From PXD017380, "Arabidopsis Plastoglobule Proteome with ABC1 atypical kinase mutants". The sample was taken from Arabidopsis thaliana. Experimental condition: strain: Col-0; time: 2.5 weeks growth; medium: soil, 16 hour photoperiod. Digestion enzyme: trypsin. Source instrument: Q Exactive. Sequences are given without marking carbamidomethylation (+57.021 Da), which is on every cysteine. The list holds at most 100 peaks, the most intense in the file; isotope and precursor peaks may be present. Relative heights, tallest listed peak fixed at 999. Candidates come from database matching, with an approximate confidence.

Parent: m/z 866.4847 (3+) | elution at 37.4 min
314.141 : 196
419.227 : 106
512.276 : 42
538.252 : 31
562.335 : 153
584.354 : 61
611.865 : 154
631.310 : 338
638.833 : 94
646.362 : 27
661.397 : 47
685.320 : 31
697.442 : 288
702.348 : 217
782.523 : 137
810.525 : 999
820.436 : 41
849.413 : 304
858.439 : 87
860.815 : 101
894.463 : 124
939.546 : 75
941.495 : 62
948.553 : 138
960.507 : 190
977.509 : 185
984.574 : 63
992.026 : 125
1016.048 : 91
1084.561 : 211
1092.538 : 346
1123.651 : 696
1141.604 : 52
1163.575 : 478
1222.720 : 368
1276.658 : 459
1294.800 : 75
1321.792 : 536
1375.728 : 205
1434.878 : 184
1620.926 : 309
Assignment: ARGVSLLLPTDVVIADKFAPDANSK, probability 99%
Mods: none; Bond coverage: 13 of 24; Observed mass: 2596.432 Da; Order not fixed by the main ion series: A1-L6, P9-D11, P20-D21, A22-K25
Annotated peaks: y4 at 419.227, y6 at 631.310, y7 at 702.348, y8 at 849.413, y9 at 977.509, y10 at 1092.538, y11 at 1163.575, y12 at 1276.658, y12^2+ at 638.833, y13 at 1375.728, y17^2+ at 894.463, b6 at 584.354, b7 at 697.442, b8 at 810.525, b11 at 1123.651, b11^2+ at 562.335, b12 at 1222.720, b12^2+ at 611.865, b13 at 1321.792, b13^2+ at 661.397, b14 at 1434.878, b16 at 1620.926, b18^2+ at 948.553, y7-NH3 at 685.320, b18-H2O^2+ at 939.546, precursor-NH3^3+ at 860.815, PTDVV internal at 512.276